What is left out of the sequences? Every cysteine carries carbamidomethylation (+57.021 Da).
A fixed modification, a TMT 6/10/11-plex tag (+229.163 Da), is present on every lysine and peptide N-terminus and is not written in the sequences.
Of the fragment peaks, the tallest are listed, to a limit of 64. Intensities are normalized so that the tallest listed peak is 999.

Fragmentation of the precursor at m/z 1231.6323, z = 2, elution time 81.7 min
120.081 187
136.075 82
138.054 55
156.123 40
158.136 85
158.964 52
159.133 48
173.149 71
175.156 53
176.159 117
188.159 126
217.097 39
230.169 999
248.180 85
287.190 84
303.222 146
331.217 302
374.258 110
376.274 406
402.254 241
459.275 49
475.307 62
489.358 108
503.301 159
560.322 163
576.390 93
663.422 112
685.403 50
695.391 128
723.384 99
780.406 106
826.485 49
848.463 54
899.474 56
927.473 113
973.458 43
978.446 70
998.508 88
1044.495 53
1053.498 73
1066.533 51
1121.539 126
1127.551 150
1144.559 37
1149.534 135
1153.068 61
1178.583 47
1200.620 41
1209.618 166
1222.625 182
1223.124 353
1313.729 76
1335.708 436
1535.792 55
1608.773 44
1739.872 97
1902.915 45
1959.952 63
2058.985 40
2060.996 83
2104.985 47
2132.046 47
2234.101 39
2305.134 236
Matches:
- TATGYGFAEPYNLYSSLK, carrying a sodium ion in place of a proton (+21.982 Da) at an undetermined site	high, 90%
Protein: Phosphatidylinositol 3-kinase regulatory subunit alpha (Pik3r1, P26450) | Position in protein: 675-692 | Organism: Mus musculus | Neutral mass: 2461.250 Da
Matched peaks: 376.274 (y1); 489.358 (y2); 576.390 (y3); 663.422 (y4); 826.485 (y5); 1313.729 (y9); 1535.792 (y11); 1739.872 (y13); 1959.952 (y15); 2060.996 (y16); 2132.046 (y17); 1066.533 (y17^2); 331.217 (b1); 402.254 (b2); 503.301 (b3); 560.322 (b4); 723.384 (b5); 780.406 (b6); 927.473 (b7); 998.508 (b8); 1149.534 (b9); 303.222 (a1); 374.258 (a2); 475.307 (a3); 695.391 (a5); 899.474 (a7); 1121.539 (a9); 1222.625 (prec-18^2); 1223.124 (prec-17^2); 120.081 (imm F); 136.075 (imm Y); 230.169 (whole tag)

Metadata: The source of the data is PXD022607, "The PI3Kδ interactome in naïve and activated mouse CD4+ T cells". The sample was taken from Mus musculus. Sample details: material: CD4+ T cell blasts; extract: streptavidin affinity purification; mixed: p110δ-AviTag vs control pull-down, unstimulated vs TCR-stimulated. Protease: trypsin. Recorded with HCD fragmentation (instrument: Q Exactive Plus).